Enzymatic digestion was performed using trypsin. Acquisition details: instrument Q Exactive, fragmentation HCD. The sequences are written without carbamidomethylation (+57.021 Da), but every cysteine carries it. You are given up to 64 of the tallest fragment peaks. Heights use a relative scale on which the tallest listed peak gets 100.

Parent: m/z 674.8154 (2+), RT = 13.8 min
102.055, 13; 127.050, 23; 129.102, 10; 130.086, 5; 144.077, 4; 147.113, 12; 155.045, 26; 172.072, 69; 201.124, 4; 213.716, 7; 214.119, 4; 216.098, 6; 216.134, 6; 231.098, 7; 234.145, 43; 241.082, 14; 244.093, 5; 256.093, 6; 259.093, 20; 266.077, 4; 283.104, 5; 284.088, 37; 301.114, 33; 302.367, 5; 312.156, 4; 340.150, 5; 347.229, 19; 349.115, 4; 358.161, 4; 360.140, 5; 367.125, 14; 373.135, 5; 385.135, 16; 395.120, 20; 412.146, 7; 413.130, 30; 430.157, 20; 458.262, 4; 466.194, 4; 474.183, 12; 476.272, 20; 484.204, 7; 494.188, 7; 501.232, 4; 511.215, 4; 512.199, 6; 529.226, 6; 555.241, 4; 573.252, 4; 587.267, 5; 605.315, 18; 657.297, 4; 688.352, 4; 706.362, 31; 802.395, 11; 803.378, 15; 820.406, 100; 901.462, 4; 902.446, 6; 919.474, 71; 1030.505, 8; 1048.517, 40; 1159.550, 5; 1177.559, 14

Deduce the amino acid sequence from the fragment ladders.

The precursor sits at m/z 674.8154 with charge 2+, so the neutral mass is 1347.616 Da.

The y series is read from the C-terminus and starts from water plus a proton (19.018):
y1 147.113: +128.095 = K
y2 234.145: +87.032 = S
y3 347.229: +113.084 = L/I
y4 476.272: +129.043 = E
y5 605.315: +129.043 = E
y6 706.362: +101.047 = T
y7 820.406: +114.044 = N
y8 919.474: +99.068 = V
y9 1048.517: +129.043 = E
y10 1177.559: +129.042 = E
Difference between MH+ and the last y ion: 171.06 = a gap consistent with G + N

Reading from the N-terminal end, the b series starts at a proton (1.007):
b2 172.072: +171.065 = a gap consistent with G + N
b3 301.114: +129.042 = E
b4 430.157: +129.043 = E
b5 529.226: +99.069 = V

Partial sequence: <gap 171.065>EEVNTEELSK. Read L as L or I.

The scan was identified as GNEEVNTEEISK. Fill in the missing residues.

GN accounts for the 171.065 gap (calc. 171.064).
The peptide's calculated mass is 1347.615 Da.

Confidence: 0.99
Annotated peaks: 820.41 [y7], 919.47 [y8], 172.07 [b2], 234.15 [y2], 1048.52 [y9], 284.09 [b3-NH3], 301.11 [b3], 706.36 [y6], 413.13 [b4-NH3], 155.05 [b2-NH3], 430.16 [b4], 259.09 [EE internal], 476.27 [y4], 347.23 [y3], 605.32 [y5], 803.38 [y7-NH3], 241.08 [EE-H2O internal], 1177.56 [y10], 102.06 [imm E], 474.18 [NTEE internal], 147.11 [y1], 802.40 [y7-H2O], 129.10 [y1-H2O], 1030.51 [y9-H2O], 231.10 [TE internal], 412.15 [b4-H2O], 216.10 [NT internal], 902.45 [y8-NH3], 512.20 [b5-NH3], 216.13 [y2-H2O], 529.23 [b5], 1159.55 [y10-H2O], 244.09 [NE internal], 373.14 [NEE internal], 283.10 [b3-H2O], 360.14 [TEE internal], 130.09 [y1-NH3], 340.15 [EEV-H2O internal], 358.16 [EEV internal], 458.26 [y4-H2O], 901.46 [y8-H2O], 214.12 [VN internal], 144.08 [a2], 511.22 [b5-H2O], 501.23 [a5], 688.35 [y6-H2O], 201.12 [IS internal]